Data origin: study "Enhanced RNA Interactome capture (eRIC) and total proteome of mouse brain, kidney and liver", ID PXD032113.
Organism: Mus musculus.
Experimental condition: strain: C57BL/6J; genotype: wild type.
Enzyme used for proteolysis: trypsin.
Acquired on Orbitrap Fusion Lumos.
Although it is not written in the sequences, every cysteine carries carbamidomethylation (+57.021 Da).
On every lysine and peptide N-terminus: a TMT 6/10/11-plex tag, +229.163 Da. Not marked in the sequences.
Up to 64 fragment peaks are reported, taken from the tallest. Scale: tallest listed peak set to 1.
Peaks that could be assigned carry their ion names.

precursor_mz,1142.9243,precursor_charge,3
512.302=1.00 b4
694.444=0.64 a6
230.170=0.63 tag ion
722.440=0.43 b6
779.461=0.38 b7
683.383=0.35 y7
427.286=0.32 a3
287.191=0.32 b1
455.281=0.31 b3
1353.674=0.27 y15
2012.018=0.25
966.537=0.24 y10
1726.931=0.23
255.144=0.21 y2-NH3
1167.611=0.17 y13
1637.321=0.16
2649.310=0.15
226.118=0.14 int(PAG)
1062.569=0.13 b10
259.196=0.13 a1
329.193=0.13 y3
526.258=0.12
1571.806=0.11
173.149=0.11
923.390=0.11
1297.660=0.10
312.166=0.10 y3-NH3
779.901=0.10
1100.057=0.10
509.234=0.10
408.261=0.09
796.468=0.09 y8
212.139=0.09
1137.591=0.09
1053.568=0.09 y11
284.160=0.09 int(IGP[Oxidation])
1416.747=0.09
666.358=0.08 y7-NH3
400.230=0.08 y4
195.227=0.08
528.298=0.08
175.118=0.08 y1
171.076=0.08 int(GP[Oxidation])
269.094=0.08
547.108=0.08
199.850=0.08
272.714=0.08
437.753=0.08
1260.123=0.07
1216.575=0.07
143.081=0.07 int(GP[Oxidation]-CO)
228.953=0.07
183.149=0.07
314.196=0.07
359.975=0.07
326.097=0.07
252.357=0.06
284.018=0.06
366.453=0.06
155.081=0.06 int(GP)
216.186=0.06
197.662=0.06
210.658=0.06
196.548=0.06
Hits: {"GPAGPIGP[Oxidation]P[Oxidation]GP[Oxidation]AGQP[Oxidation]GDKGEGGSP[Oxidation]GLP[Oxidation]GIAGPR": "tentative"}